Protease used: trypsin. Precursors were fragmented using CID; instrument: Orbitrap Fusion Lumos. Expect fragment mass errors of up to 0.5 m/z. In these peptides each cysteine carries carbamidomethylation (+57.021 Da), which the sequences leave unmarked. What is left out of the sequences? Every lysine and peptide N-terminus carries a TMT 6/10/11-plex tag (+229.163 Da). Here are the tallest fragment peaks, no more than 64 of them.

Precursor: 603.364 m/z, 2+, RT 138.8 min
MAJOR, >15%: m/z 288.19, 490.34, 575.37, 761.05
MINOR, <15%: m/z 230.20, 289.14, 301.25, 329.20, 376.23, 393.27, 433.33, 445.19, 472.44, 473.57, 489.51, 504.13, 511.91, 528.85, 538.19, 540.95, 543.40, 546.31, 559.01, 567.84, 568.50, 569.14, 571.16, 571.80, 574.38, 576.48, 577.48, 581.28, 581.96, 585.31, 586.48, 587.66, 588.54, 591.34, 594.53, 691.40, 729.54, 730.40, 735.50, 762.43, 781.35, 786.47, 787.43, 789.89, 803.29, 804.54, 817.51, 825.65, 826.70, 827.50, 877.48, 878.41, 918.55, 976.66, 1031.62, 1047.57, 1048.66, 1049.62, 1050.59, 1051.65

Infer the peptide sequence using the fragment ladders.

The precursor has m/z 603.364 and charge 2+, which gives a neutral mass of 1204.713 Da.

y ions, from the C-terminus, starting at water plus a proton (19.018):
y2 288.19: +269.17 = a gap that could be L/I + R
y ion 730.40: +442.21 = a gap of unknown composition
y ion 877.48: +147.08 = F
The whole peptide (MH+) lies 328.24 above the last y ion, matching V with the terminal +229.16

b series, N-terminal residue first, counted from a proton (1.007):
b1 329.20: +328.19 = V with the terminal +229.16
b3 577.48: +248.28 = a gap that could be F + T, or M(+15.99) + T
b4 691.40: +113.92 = N
b5 804.54: +113.14 = L/I
b6 918.55: +114.01 = N
b7 1031.62: +113.07 = L/I
Last b ion to MH+ minus water: 156.09 = R

Across the two ladders, b 577.48 to the complement of y 730.40: 101.15 = T

Answer: the peptide is VFTNLNIR, with calculated mass 1204.713 Da. Note that the steps do not separate L from I.

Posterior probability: 0.99
Peak labels:
y2	288.19
a1	301.25
b1	329.20
b3	577.48
precursor-H2O++	594.53
b4	691.40
y6	730.40
b5-H2O	786.47
b5	804.54
y7	877.48
y7 isotope	878.41
b6	918.55
b7	1031.62